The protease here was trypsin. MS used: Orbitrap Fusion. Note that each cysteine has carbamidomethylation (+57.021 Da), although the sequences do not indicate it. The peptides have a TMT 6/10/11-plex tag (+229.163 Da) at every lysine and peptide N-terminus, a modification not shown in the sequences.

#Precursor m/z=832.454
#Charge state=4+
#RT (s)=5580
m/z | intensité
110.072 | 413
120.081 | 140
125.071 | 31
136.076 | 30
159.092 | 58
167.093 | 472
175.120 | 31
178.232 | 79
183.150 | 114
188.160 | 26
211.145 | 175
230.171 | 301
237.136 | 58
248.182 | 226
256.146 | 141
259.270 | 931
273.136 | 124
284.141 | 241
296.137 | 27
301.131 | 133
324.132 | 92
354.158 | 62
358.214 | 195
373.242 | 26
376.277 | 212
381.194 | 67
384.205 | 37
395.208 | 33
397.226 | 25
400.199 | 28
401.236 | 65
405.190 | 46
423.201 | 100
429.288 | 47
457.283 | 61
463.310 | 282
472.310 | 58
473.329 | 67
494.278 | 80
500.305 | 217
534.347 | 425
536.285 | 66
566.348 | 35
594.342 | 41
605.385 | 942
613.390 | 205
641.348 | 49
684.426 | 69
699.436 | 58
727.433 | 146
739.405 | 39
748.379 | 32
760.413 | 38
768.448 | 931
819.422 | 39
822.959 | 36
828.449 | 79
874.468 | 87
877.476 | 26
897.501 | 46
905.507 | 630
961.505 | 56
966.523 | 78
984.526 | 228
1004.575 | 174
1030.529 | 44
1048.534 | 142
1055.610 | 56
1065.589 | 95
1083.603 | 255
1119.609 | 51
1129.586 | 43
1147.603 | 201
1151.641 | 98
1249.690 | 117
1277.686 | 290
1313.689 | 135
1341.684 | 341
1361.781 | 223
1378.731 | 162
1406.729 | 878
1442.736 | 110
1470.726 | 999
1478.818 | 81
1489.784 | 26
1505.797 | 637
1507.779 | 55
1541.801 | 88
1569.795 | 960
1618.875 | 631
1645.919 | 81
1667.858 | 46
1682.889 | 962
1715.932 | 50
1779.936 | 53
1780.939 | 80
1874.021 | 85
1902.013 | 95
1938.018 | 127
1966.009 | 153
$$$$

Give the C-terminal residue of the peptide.
Lysine, written K.

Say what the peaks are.
b13 (1682.89), b12 (1569.80), y4 (605.39), y5 (768.45), y6 (905.51), y3 (534.35), imm(H) (110.07), intact tag (230.17), y2 (463.31), b9-64 (1083.60), internal PW (284.14), y10 (1361.78), b3 (500.31), y1 (376.28), b4 (613.39), b9 (1147.60), internal PLF (358.21), internal IP (211.15), y7 (1004.58), b15 (1966.01), b5 (727.43), b8 (1048.53), internal PW-28 (256.15), imm(F) (120.08), internal HY (301.13), a15 (1938.02), internal HY-28 (273.14), internal IP-28 (183.15), y8 (1151.64), b15-64 (1902.01), a12 (1541.80), b6 (874.47), y7-17(2+) (494.28), b14 13C (1780.94), internal PWP (381.19), b2 (401.24), internal PLFV (457.28), a5 (699.44), imm(W) (159.09), internal VH (237.14), a3 (472.31), b7 (961.51), b14 (1779.94), a9 (1119.61), internal PWPLF (641.35), b7-64 (897.50), b8-18 (1030.53), b9-18 (1129.59), internal PLFVH (594.34), internal FVH (384.21), y12(2+) (822.96), imm(Y) (136.08), internal VHY (400.20), a2 (373.24), internal IPW (397.23)

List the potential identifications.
{"GNVINM[+15.9949]SSVHERIPWPLFVHYAASK": "99%"}

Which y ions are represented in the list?
y1, y2, y3, y4, y5, y6, y7, y8, y10 and y12.